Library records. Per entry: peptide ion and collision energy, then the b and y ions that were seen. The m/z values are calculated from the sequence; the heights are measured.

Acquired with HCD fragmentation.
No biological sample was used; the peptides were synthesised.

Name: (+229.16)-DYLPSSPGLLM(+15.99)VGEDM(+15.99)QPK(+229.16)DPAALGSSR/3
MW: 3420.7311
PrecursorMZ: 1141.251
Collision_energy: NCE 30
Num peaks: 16
345.20 91 b1
406.20 45 y4
508.26 182 b2
621.34 500 b3
664.38 136 y11(2+)
758.42 999 y8
801.93 227 y13(2+)
805.43 45 b5
873.44 45 y9
892.46 136 b6
1159.62 45 b9
1265.65 91 y22(2+)
1272.70 45 b10
1327.75 91 y11
1332.67 318 b20(2+)
1401.20 136 y25(2+)

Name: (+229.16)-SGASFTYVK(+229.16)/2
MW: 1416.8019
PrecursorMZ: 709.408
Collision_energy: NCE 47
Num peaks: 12
317.20 549 b1
374.22 719 b2
376.28 939 y1
445.26 829 b3
475.34 350 y2
532.29 999 b4
638.41 150 y3
679.36 450 b5
739.46 90 y4
780.41 380 b6
886.52 30 y5
943.47 70 b7

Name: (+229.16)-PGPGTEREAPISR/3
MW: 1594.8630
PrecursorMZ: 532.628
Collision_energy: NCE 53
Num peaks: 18
175.12 999 y1
236.65 40 y4(2+)
262.15 220 y2
327.22 20 b1
375.24 100 y3
384.24 809 b2
414.74 40 y7(2+)
462.76 190 b7(2+)
472.29 370 y4
481.30 10 b3
527.28 200 b8(2+)
538.32 230 b4
543.32 320 y5
562.80 60 b9(2+)
606.82 20 y11(2+)
639.37 80 b5
672.37 140 y6
768.41 70 b6

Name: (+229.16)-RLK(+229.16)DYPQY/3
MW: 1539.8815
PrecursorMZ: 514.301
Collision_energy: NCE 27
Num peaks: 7
182.08 80 y1
310.14 30 y2
407.19 160 y3
486.32 999 b4(2+)
567.86 110 b5(2+)
570.26 340 y4
680.41 110 b7(2+)

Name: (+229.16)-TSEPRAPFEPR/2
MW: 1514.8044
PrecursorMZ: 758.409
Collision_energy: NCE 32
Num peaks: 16
175.12 80 y1
272.17 999 y2
331.22 20 b1
418.25 20 b2
485.27 120 y8(2+)
547.29 160 b3
622.83 40 b9(2+)
645.34 30 y5
671.35 40 b10(2+)
716.37 50 y6
800.45 30 b5
871.48 20 b6
969.53 120 y8
1115.60 30 b8
1244.65 749 b9
1341.70 30 b10

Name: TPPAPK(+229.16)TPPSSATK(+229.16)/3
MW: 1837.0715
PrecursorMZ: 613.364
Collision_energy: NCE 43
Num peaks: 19
199.11 470 b2
296.16 240 b3
367.20 90 b4
376.28 639 y1
410.24 130 y6(2+)
411.26 180 b6(2+)
458.77 589 y7(2+)
477.32 410 y2
548.36 230 y3
635.39 350 y4
687.92 60 y9(2+)
722.42 400 y5
736.45 999 y10(2+)
771.97 230 y11(2+)
819.48 669 y6
820.49 490 y12(2+)
821.51 170 b6
916.53 989 y7
1017.58 170 y8

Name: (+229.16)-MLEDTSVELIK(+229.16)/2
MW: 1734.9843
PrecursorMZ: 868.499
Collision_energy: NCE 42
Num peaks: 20
361.21 999 b1
376.28 929 y1
474.29 370 b2
489.36 340 y2
602.44 220 y3
603.34 250 b3
718.36 679 b4
731.49 150 y4
819.41 170 b5
830.55 30 y5
906.44 290 b6
917.59 50 y6
1005.51 110 b7
1018.63 60 y7
1133.66 30 y8
1134.56 250 b8
1247.64 70 b9
1262.70 20 y9
1360.72 10 b10
1375.79 20 y10

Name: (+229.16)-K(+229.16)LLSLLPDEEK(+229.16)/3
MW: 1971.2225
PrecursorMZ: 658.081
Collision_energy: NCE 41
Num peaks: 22
294.22 90 b1(2+)
350.76 180 b2(2+)
376.28 190 y1
407.30 360 b3(2+)
423.72 70 y5(2+)
450.82 999 b4(2+)
505.32 140 y2
507.36 380 b5(2+)
563.90 100 b6(2+)
587.43 90 b1
634.36 270 y3
669.94 10 b8(2+)
700.51 60 b2
749.39 210 y4
813.60 80 b3
846.44 509 y5
900.63 170 b4
959.52 50 y6
1013.71 90 b5
1072.61 10 y7
1126.80 40 b6
1159.64 20 y8

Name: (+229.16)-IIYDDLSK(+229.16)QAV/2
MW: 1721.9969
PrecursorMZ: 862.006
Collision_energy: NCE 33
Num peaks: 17
343.25 999 b1
456.34 659 b2
619.40 210 b3
674.44 120 y4
703.92 370 b8(2+)
734.43 529 b4
761.47 210 y5
767.95 669 b9(2+)
803.47 729 b10(2+)
849.46 589 b5
874.56 470 y6
962.54 140 b6
989.58 350 y7
1049.57 60 b7
1104.61 170 y8
1267.67 310 y9
1380.76 250 y10

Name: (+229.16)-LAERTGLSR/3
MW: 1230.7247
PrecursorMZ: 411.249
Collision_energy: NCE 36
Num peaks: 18
175.12 799 y1
262.15 330 y2
267.16 40 y5(2+)
343.25 440 b1
345.21 589 y6(2+)
350.22 350 b4(2+)
375.24 200 y3
400.75 40 b5(2+)
409.73 30 y7(2+)
414.29 789 b2
429.26 300 b6(2+)
432.26 999 y4
445.25 340 y8(2+)
485.80 310 b7(2+)
529.31 569 b8(2+)
533.30 939 y5
543.33 589 b3
857.50 30 b6

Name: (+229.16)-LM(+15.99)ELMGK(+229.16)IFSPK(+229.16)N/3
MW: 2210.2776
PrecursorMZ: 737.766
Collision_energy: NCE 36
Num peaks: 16
343.25 272 b1
587.37 545 y3
619.33 91 b3
639.37 182 b7(2+)
646.41 91 y7(2+)
674.40 363 y4
674.92 182 y8(2+)
695.91 182 b8(2+)
732.42 999 b4
740.44 182 y9(2+)
769.45 182 b9(2+)
796.98 182 y10(2+)
812.96 182 b10(2+)
821.47 272 y5
861.50 91 y11(2+)
934.56 182 y6

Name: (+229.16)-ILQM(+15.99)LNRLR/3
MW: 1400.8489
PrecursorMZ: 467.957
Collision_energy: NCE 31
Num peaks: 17
175.12 999 y1
222.66 50 y3(2+)
279.68 70 y4(2+)
288.20 210 y2
336.22 160 y5(2+)
343.25 450 b1
409.74 20 y6(2+)
444.30 20 y3
456.34 839 b2
530.31 130 y8(2+)
557.83 390 b7(2+)
558.35 290 y4
584.40 739 b3
614.38 270 b8(2+)
671.43 60 y5
731.43 150 b4
844.52 30 b5

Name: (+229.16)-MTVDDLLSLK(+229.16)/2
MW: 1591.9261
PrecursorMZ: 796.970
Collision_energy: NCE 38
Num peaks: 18
361.21 559 b1
376.28 959 y1
462.26 430 b2
489.36 340 y2
561.33 190 b3
576.39 709 y3
676.35 519 b4
689.48 300 y4
791.38 999 b5
802.56 410 y5
904.46 430 b6
917.59 280 y6
1017.55 320 b7
1032.61 180 y7
1104.58 180 b8
1131.68 130 y8
1217.66 60 b9
1232.73 160 y9